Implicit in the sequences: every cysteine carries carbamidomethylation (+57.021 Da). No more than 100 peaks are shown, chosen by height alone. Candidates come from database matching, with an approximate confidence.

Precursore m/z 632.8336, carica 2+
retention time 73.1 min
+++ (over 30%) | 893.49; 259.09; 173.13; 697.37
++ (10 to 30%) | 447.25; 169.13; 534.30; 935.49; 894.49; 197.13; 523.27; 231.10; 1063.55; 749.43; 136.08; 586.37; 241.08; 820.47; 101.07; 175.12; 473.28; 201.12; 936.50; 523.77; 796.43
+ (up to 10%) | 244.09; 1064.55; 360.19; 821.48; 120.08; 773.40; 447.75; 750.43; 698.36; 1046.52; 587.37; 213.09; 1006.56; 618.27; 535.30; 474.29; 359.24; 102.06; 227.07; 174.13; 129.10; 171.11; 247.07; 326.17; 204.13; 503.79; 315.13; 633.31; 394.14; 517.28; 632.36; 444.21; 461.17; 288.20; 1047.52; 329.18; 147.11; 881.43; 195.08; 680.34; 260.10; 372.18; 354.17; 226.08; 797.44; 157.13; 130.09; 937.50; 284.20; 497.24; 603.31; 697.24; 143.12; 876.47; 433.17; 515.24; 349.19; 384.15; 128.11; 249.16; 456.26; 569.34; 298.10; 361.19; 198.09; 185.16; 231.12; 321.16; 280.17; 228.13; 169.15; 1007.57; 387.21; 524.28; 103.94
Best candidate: EEIPVYPVYR, probability 99%
Molecular formula: C60H89N13O17
Theoretical neutral mass: 1263.6499 Da
Bond coverage: 6 of 9
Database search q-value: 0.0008
Neutral mass: 1263.653 Da
Peak assignments: 175.12 (y1+) | 534.30 (y4+) | 697.37 (y5+) | 349.19 (y5++) | 796.43 (y6+) | 893.49 (y7+) | 447.25 (y7++) | 1006.56 (y8+) | 503.79 (y8++) | 259.09 (b2+) | 372.18 (b3+) | 321.16 (y2-NH3+) | 517.28 (y4-NH3+) | 680.34 (y5-NH3+) | 241.08 (b2-H2O+) | 354.17 (b3-H2O+) | 102.06 (a1+) | 231.10 (a2+) | 169.13 (internal PV-CO) | 197.13 (internal PV) | 360.19 (internal PVY) | 136.08 (immonium Y) | 260.10 (b2+ iso1) | 447.75 (y7++ iso1) | 535.30 (y4+ iso1) | 698.36 (y5+ iso1) | 797.44 (y6+ iso1) | 894.49 (y7+ iso1) | 1007.57 (y8+ iso1)

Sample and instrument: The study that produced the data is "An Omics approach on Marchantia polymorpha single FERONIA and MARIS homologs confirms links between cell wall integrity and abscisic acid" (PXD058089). The sample comes from Marchantia polymorpha. Recorded for this sample: run type: fraction series; material: thallus with rhizoids; pooled conditions: Tak-1, Tak-2, Mpfer-1, Mpmri-1; extract: strong cation exchange fractionation; fraction: SCX fraction 5. The sample was digested using trypsin. The spectra come from Q Exactive Plus, and fragmentation was by HCD.